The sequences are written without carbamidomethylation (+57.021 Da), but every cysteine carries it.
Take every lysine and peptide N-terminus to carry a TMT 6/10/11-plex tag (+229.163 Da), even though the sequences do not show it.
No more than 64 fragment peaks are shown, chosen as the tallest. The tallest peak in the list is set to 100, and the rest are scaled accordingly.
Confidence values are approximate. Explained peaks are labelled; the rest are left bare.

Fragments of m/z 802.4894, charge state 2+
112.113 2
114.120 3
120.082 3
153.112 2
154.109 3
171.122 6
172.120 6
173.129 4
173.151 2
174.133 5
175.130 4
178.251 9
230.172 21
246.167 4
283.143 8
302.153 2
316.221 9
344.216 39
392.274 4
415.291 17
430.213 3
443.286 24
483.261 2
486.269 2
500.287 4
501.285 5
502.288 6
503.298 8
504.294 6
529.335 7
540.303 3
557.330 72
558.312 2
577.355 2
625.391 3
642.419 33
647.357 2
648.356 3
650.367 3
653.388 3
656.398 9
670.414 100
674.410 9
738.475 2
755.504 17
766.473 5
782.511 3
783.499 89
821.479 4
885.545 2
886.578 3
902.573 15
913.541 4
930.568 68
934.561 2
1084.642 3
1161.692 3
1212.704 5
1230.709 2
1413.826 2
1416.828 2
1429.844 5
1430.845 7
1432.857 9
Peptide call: no confident match
Measured neutral mass: 1602.964 Da

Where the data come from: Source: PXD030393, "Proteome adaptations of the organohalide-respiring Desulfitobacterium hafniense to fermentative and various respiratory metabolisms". Species: Desulfitobacterium hafniense DCB-2. The sample: strain: DCB-2; material: cells; extract: OFF-Gel peptide fraction; fraction: 08. The digesting enzyme was trypsin. MS instrument: Orbitrap Fusion Lumos | fragmentation: HCD.